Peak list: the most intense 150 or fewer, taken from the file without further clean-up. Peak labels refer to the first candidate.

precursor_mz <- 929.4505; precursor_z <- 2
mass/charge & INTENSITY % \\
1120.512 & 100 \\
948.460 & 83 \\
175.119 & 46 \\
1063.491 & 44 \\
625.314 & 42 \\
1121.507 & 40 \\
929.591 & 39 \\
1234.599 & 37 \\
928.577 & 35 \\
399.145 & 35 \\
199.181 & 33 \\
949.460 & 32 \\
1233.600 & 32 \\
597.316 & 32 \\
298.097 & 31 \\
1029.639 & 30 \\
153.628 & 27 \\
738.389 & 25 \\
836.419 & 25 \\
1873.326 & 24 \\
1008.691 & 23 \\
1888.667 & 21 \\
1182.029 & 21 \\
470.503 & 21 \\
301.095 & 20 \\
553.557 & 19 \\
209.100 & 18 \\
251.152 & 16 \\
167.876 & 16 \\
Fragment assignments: 175.12 -> y1, 948.46 -> y9, 1063.49 -> y10, 1120.51 -> y11, 1233.60 -> y12, 625.31 -> b5, 738.39 -> b6, 199.18 -> a2, 597.32 -> a5, 251.15 -> int HL, 298.10 -> int C[+57.0215]H, 399.15 -> int TC[+57.0215]H, 949.46 -> y9 iso1, 1121.51 -> y11 iso1, 1234.60 -> y12 iso1
Best hit: IITC[+57.0215]HLGN[+0.9840]GASIC[+57.0215]AVDR [90%]
Monoisotopic mass: 1856.8873 Da | Matched intensity: 65% | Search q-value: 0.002 | Observed mass: 1856.886 Da | Order not fixed by the main ion series: I1-H5, G9-D16

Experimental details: Conditions of this sample: organism: Clostridium kluyveri-dominated enrichment culture; material: cell pellet; medium: mineral medium. Proteins were cut into peptides with trypsin. Data were collected with HCD fragmentation on Q Exactive.